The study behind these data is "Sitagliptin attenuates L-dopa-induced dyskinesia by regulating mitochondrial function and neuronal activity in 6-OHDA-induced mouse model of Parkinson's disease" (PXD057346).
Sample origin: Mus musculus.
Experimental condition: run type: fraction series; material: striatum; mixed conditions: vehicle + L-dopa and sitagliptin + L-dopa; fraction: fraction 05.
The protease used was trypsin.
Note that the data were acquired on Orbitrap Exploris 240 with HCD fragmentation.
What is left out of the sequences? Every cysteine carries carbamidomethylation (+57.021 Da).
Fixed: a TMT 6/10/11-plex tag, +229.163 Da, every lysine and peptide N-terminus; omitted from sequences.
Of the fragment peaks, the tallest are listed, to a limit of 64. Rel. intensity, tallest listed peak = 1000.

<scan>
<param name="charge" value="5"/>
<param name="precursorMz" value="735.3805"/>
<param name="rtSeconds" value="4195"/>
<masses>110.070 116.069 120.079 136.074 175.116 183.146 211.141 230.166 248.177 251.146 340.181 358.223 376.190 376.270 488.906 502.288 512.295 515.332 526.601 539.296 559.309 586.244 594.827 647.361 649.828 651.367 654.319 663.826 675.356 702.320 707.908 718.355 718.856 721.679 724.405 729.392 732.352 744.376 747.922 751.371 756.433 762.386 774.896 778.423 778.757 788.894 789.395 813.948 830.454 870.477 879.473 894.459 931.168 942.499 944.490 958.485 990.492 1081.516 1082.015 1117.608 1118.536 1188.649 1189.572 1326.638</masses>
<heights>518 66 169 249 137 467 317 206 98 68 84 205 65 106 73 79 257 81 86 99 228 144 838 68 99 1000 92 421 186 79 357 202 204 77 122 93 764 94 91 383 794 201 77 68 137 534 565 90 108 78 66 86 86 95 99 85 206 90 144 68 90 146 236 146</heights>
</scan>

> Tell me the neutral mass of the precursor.
Result 3671.866 Da; calc: (m/z − 1.00728) × 5.

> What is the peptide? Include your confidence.
GAPGYSLDQAHHLPIEMDPLIANNSGVNKR, confident

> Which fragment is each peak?
175.116 is y1, 502.288 is y7^2, 1117.608 is y8, 559.309 is y8^2, 1188.649 is y9, 594.827 is y9^2, 651.367 is y10^2, 707.908 is y11^2, 756.433 is y12^2, 813.948 is y13^2, 879.473 is y14^2, 358.223 is b2, 512.295 is b4, 675.356 is b5, 762.386 is b6, 990.492 is b8, 1326.638 is b11, 663.826 is b11^2, 732.352 is b12^2, 788.894 is b13^2, 958.485 is b16^2, 1081.516 is b18^2, 747.922 is y12-NH3^2, 744.376 is b6-H2O, 647.361 is a5, 183.146 is int LP-CO, 211.141 is int LP, 251.146 is int HL, 340.181 is int PIE, 586.244 is int PIEMD, 110.070 is imm(H), 136.074 is imm(Y), 230.166 is cleaved tag, 789.395 is b13^2 iso1, 1082.015 is b18^2 iso1

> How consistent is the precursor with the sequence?
theoretical_mz=735.3922; error=-16.0 ppm.

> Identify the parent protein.
Neurobeachin (Nbea, Q9EPN1), residues 2627 to 2656.

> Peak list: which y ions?
y1, y7, y8, y9, y10, y11, y12, y13 and y14.

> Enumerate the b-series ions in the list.
b2, b4, b5, b6, b8, b11, b12, b13, b16 and b18.